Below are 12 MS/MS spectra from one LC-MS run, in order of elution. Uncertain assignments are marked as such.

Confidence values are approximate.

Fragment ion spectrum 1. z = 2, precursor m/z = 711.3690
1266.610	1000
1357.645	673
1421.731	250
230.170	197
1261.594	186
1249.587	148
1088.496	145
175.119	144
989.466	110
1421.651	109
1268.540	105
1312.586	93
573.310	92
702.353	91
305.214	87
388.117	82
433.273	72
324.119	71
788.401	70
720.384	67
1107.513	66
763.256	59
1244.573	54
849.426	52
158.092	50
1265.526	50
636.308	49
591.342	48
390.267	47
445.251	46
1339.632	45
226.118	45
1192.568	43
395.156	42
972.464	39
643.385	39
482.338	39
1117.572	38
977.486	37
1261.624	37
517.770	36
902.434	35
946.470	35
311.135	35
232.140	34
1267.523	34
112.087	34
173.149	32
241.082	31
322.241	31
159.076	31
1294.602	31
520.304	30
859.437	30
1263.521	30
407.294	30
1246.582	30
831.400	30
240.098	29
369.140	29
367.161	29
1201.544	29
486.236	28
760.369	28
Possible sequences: {"(tmtpro)-AEQSQ(deam)QQAAR": "tentative, 55%"}
Peak assignments: {"y1": 175.119, "y4": 445.251, "y5": 573.310, "y6": 702.353, "b4": 720.384, "b5": 849.426, "b6": 977.486, "y1-NH3": 158.092, "precursor": 1421.731, "Imm-R-NH3": 112.087, "tag ion": 305.214}

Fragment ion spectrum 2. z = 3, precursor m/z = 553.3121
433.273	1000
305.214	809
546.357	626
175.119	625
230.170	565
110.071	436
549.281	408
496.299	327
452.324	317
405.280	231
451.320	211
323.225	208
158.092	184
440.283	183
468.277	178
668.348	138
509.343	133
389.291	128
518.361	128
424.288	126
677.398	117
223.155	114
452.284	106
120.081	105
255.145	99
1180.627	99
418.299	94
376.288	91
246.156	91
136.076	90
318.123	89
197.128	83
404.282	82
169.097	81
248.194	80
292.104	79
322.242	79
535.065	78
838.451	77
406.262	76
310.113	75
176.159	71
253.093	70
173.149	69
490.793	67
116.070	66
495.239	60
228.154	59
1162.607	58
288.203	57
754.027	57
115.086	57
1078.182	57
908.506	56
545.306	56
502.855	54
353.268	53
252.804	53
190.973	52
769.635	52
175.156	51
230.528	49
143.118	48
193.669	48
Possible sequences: {"(tmtpro)-QIMAAGLGDHLAR isolated at M+1": "confident, 99%"}
Mods: a TMTpro tag on the N-terminus
Backbone bonds with an ion: 8 of 12
Stretches of unproven order: G6-L7, G8-D9, H10-L11
Peak assignments: {"y1": 175.119, "y2": 246.156, "y4": 496.299, "y6": 668.348, "y8": 838.451, "b1": 433.273, "b2": 546.357, "b3": 677.398, "y1-NH3": 158.092, "a1": 405.280, "a2": 518.361, "internal GDH": 310.113, "Imm-H": 110.071, "tag ion": 305.214}

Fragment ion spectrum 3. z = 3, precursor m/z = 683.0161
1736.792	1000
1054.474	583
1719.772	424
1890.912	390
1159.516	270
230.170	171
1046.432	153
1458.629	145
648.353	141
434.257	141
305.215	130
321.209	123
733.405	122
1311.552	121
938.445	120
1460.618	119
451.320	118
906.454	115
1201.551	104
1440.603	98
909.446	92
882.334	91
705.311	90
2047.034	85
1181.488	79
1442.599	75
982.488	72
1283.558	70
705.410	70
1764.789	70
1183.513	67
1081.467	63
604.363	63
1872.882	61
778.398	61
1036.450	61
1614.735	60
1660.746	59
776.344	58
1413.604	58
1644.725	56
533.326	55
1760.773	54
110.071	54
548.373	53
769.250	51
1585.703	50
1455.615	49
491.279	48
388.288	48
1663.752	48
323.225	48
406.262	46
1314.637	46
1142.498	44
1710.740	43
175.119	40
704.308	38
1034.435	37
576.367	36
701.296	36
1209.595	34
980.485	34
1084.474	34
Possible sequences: {"(tmtpro)-EGLELPEDEEEK(tmtpro), carrying a sodium ion in place of a proton (+21.982 Da) at an undetermined site": "tentative, 40%"}
Peak assignments: {"y1": 451.320, "y7": 1201.551, "y8": 1314.637, "b1": 434.257, "b2": 491.279, "b3": 604.363, "b4": 733.405, "b8": 1209.595, "a1": 406.262, "a3": 576.367, "a4": 705.410, "precursor": 2047.034, "tag ion": 305.215}

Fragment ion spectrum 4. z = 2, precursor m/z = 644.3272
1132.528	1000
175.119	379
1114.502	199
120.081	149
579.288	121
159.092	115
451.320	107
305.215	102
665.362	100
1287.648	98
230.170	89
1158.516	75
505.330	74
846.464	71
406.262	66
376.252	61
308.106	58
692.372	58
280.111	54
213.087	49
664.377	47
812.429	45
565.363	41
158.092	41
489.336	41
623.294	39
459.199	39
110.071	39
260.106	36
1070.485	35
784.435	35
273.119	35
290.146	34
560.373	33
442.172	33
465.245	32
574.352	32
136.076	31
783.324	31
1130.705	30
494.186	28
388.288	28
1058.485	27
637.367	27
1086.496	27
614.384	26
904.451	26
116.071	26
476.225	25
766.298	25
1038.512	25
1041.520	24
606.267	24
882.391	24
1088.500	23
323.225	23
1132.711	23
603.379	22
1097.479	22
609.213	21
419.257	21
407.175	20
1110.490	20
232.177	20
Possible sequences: {"(tmtpro)-TVC(cam)FWDR": "confident, 99%"}
Mods: a TMTpro tag on the N-terminus and carbamidomethylation on C3
Error: -0.3 ppm
Backbone bonds with an ion: 6 of 6
Termini: one end was not made by the enzyme
Stretches of unproven order: none
Peak assignments: {"y1": 175.119, "y2": 290.146, "y3": 476.225, "y4": 623.294, "y5": 783.324, "y6": 882.391, "b1": 406.262, "b2": 505.330, "b3": 665.362, "b4": 812.429, "y1-NH3": 158.092, "y2-NH3": 273.119, "y3-NH3": 459.199, "y4-NH3": 606.267, "y5-NH3": 766.298, "a3": 637.367, "a4": 784.435, "precursor": 1287.648, "internal VC(cam)F": 407.175, "internal C(cam)FW": 494.186, "internal C(cam)FWD": 609.213, "Imm-F": 120.081, "Imm-W": 159.092, "tag ion": 305.215}

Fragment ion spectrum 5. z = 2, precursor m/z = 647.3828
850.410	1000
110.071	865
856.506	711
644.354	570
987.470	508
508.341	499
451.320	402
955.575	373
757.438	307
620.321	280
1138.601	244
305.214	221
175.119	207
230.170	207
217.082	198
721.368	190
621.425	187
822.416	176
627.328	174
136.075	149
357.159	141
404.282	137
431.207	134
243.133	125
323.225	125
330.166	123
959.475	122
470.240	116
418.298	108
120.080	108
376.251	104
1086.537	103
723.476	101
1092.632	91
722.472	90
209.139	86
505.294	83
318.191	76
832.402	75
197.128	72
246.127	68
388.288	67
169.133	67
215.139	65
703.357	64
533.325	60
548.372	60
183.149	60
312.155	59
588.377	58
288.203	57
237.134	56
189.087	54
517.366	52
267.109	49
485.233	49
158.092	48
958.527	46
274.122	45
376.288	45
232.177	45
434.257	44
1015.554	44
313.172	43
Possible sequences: {"SELELTLGK(tmtpro)": "fairly confident, 85%"}
Mods: a TMTpro tag on K9
Error: -0.1 ppm
Backbone bonds with an ion: 6 of 8
Stretches of unproven order: S1-E2, E4-L5
Peak assignments: {"y1": 451.320, "y2": 508.341, "y3": 621.425, "y4": 722.472, "b2": 217.082, "b3": 330.166, "b3-H2O": 312.155, "a2": 189.087, "tag ion": 305.214}

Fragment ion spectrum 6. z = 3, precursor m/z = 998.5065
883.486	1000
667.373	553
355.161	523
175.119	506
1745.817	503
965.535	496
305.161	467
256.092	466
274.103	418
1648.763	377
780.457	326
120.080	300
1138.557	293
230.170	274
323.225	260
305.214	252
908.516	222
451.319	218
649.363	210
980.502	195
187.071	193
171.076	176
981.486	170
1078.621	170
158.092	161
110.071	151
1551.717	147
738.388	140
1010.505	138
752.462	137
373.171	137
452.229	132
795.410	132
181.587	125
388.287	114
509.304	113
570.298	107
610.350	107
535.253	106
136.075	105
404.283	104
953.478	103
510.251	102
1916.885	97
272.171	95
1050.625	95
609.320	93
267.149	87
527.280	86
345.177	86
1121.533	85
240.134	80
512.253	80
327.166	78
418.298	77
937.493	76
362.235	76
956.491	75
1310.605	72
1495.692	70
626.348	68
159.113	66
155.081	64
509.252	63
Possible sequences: {"(tmtpro)-GFTGLQGLP(ox)GPPGPSGDQGASGPAGPSGPR": "tentative, 60%", "(tmtpro)-GFTGLQGLPGPP(ox)GPSGDQGASGPAGPSGPR": "doubtful, 10%"}
The doubt is over which residue is modified.
Peak assignments for the leading candidate: {"y1": 175.119, "y2": 272.171, "y6": 570.298, "y8": 738.388, "y9": 795.410, "y11": 953.478, "y12": 1010.505, "y13": 1138.557, "y15": 1310.605, "y18": 1551.717, "y19": 1648.763, "y20": 1745.817, "b1": 362.235, "b2": 509.304, "b3": 610.350, "b4": 667.373, "b5": 780.457, "b6": 908.516, "b7": 965.535, "b8": 1078.621, "y1-NH3": 158.092, "y13-NH3": 1121.533, "b4-H2O": 649.363, "a5": 752.462, "a8": 1050.625, "internal GP": 155.081, "internal P(ox)G": 171.076, "Imm-F": 120.080, "tag ion": 305.214}

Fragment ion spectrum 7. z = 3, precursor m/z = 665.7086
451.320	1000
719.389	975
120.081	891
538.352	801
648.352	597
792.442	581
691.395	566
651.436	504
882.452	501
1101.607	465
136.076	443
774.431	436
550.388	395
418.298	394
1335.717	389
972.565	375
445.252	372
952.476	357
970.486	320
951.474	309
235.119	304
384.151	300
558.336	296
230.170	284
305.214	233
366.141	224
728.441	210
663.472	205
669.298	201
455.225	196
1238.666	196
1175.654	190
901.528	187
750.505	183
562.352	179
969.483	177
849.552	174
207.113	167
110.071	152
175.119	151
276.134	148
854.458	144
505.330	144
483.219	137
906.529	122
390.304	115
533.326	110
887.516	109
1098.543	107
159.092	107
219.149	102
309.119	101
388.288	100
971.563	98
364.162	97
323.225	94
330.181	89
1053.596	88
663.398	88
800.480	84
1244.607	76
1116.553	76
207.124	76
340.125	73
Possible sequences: {"(tmtpro)-LDDAYSFQVISK(tmtpro) isolated at M+1": "confident, 99%"}
Mods: a TMTpro tag on the N-terminus and a TMTpro tag on K12
Backbone bonds with an ion: 11 of 11
Stretches of unproven order: none
Peak assignments: {"y1": 451.320, "y2": 538.352, "y3": 651.436, "y4": 750.505, "b1": 418.298, "b2": 533.326, "b3": 648.352, "b4": 719.389, "b5": 882.452, "b6": 969.483, "b7": 1116.553, "b8": 1244.607, "b6-H2O": 951.474, "b7-H2O": 1098.543, "a1": 390.304, "a2": 505.330, "a4": 691.395, "a5": 854.458, "internal FQ": 276.134, "Imm-F": 120.081, "Imm-Y": 136.076, "tag ion": 305.214, "b6-H2O iso1": 952.476, "b6 iso1": 970.486}

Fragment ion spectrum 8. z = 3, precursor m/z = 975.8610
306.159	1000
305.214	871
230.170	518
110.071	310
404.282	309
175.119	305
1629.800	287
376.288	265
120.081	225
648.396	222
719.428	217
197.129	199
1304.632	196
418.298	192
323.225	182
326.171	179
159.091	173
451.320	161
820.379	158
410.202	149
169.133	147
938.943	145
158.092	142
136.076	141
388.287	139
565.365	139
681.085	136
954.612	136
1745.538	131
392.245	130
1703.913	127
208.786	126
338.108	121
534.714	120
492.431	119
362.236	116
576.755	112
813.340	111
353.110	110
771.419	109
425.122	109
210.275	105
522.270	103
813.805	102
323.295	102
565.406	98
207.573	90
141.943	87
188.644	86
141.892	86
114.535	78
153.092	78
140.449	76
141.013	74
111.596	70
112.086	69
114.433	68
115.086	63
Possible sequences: {"(tmtpro)-VLSDSGK(tmtpro)PVEVQVSAVWNDMR isolated at M+1": "leaning, 75%"}
Peak assignments: {"y1": 175.119, "y2": 306.159, "y6": 820.379, "y11": 1304.632, "y14": 1629.800, "b1": 404.282, "b4": 719.428, "b7++": 648.396, "y1-NH3": 158.092, "a1": 376.288, "internal PVE": 326.171, "Imm-R-NH3": 112.086, "Imm-W": 159.091, "tag ion": 305.214}

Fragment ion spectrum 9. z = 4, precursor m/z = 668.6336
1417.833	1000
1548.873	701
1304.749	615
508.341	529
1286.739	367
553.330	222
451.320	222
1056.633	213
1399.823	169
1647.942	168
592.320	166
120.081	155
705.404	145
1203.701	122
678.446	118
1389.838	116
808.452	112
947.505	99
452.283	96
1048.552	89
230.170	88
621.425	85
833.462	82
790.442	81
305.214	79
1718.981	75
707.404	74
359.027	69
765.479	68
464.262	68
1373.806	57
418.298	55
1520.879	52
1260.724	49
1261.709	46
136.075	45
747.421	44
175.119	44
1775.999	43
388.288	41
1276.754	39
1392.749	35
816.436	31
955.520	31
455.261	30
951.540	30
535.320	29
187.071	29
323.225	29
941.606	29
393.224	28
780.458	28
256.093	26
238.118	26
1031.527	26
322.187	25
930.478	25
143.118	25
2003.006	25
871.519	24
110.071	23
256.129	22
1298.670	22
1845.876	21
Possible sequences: {"(tmtpro)-K(tmtpro)GFDFTLMVAGESGLGK(tmtpro) isolated at M+2": "confident, 99%"}
Mods: a TMTpro tag on the N-terminus, a TMTpro tag on K1 and a TMTpro tag on K17
Backbone bonds with an ion: 14 of 16
Stretches of unproven order: K1-F3
Peak assignments: {"y1": 451.320, "y2": 508.341, "y3": 621.425, "y4": 678.446, "y5": 765.479, "y7": 951.540, "b3": 941.606, "b4": 1056.633, "b5": 1203.701, "b6": 1304.749, "b7": 1417.833, "b8": 1548.873, "b9": 1647.942, "b10": 1718.981, "b11": 1775.999, "b6-H2O": 1286.739, "b7-H2O": 1399.823, "a6": 1276.754, "a7": 1389.838, "a8": 1520.879, "internal GE": 187.071, "Imm-F": 120.081, "tag ion": 305.214}

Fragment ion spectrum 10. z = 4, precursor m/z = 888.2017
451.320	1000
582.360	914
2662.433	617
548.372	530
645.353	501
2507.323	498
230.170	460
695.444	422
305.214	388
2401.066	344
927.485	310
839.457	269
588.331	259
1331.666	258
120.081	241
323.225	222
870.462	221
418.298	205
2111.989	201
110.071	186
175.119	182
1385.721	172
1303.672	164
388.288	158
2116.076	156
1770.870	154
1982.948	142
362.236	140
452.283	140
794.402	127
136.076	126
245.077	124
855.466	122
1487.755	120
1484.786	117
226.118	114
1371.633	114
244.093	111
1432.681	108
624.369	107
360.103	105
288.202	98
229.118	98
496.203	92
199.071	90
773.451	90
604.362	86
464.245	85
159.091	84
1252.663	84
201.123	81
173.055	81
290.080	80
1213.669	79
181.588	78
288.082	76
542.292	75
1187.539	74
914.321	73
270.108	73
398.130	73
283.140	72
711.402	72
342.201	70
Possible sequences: {"(tmtpro)-GPEGPQGPP(ox)GHVGP(ox)P(ox)GPDEC(cam)EILDIIMK(tmtpro)": "tentative, 50%", "(tmtpro)-GPEGPQGPP(ox)GHVGPP(ox)GP(ox)DEC(cam)EILDIIMK(tmtpro)": "doubtful, 15%"}
The doubt is over which residue is modified.
Peak assignments for the leading candidate: {"y1": 451.320, "y2": 582.360, "y3": 695.444, "b1": 362.236, "b3": 588.331, "b4": 645.353, "b6": 870.462, "b7": 927.485, "b11": 1331.666, "b13": 1487.755, "b16": 1770.870, "b18": 1982.948, "b19": 2111.989, "b21": 2401.066, "b24++": 1371.633, "a11": 1303.672, "internal LD-CO": 201.123, "internal PQ": 226.118, "internal LD": 229.118, "internal DE": 245.077, "internal GPD": 270.108, "internal GPQ": 283.140, "internal EC(cam)": 290.080, "internal ILD": 342.201, "internal P(ox)P(ox)GPD": 496.203, "Imm-H": 110.071, "tag ion": 305.214}

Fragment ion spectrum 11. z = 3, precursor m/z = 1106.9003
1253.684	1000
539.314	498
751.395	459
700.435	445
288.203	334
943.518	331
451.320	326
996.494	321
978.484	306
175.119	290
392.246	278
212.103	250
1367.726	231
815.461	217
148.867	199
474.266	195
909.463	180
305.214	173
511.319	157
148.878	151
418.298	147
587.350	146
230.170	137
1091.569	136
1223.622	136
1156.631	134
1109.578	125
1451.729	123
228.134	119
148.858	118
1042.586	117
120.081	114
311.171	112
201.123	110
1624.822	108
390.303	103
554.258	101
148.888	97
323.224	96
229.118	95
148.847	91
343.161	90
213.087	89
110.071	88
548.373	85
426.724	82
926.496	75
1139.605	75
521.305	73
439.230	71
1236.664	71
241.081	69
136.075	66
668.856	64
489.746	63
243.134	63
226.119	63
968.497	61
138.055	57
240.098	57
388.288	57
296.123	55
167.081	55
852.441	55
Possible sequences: {"(tmtpro)-SFPDTGSLNLDLEEQNPNVQDILGELR isolated at M+1": "confident, 99%"}
Mods: a TMTpro tag on the N-terminus
Backbone bonds with an ion: 21 of 26
Stretches of unproven order: P3-D4, L10-D11, L12-E13, E14-Q15, G24-E25
Peak assignments: {"y1": 175.119, "y2": 288.203, "y4": 474.266, "y5": 587.350, "y6": 700.435, "y7": 815.461, "y8": 943.518, "y9": 1042.586, "y10": 1156.631, "y11": 1253.684, "y12": 1367.726, "y14": 1624.822, "b1": 392.246, "b2": 539.314, "b4": 751.395, "b5": 852.441, "b6": 909.463, "b7": 996.494, "b8": 1109.578, "b9": 1223.622, "b11": 1451.729, "y8-NH3": 926.496, "y10-NH3": 1139.605, "y11-NH3": 1236.664, "b2-H2O": 521.305, "b7-H2O": 978.484, "b8-H2O": 1091.569, "a2": 511.319, "a7": 968.497, "internal SL": 201.123, "internal NP": 212.103, "internal PD": 213.087, "internal LN": 228.134, "internal LD": 229.118, "internal LE": 243.134, "internal PNV": 311.171, "internal NLD": 343.161, "internal PNVQ": 439.230, "internal PNVQD": 554.258, "Imm-F": 120.081, "tag ion": 305.214}

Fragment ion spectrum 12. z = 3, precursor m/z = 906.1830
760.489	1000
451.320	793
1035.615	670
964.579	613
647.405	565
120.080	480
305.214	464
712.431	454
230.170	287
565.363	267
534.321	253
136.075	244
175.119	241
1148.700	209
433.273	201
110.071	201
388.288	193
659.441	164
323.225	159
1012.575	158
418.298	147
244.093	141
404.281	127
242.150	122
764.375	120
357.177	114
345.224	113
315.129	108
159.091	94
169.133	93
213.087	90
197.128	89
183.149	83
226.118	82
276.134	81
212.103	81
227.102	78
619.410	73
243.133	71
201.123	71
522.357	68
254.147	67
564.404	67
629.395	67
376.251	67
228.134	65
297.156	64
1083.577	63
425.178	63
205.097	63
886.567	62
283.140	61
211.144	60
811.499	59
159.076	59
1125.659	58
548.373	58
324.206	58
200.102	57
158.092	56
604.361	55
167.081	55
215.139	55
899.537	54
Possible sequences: {"(tmtpro)-QTLLFGALQDAQINSVFNK(tmtpro) isolated at M+1": "confident, 99%"}
Mods: a TMTpro tag on the N-terminus and a TMTpro tag on K19
Backbone bonds with an ion: 13 of 18
Stretches of unproven order: F5-G6, Q9-Q12, N14-S15
Peak assignments: {"y1": 451.320, "y2": 565.363, "y3": 712.431, "y4": 811.499, "y6": 1012.575, "y7": 1125.659, "b1": 433.273, "b2": 534.321, "b3": 647.405, "b4": 760.489, "b6": 964.579, "b7": 1035.615, "b8": 1148.700, "b3-H2O": 629.395, "a3": 619.410, "internal TL-H2O": 197.128, "internal AQ": 200.102, "internal FG": 205.097, "internal TL": 215.139, "internal IN": 228.134, "internal LQ": 242.150, "internal QD": 244.093, "internal FGA": 276.134, "internal QDA": 315.129, "internal LQD": 357.177, "Imm-F": 120.080, "tag ion": 305.214}

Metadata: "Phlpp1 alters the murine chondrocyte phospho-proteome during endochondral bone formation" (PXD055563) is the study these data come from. Derived from Mus musculus. Sample conditions: material: chondrocytes; extract: total protein (unenriched); fraction: 08. Digestion enzyme: trypsin. The peptides were measured on Orbitrap Fusion Lumos.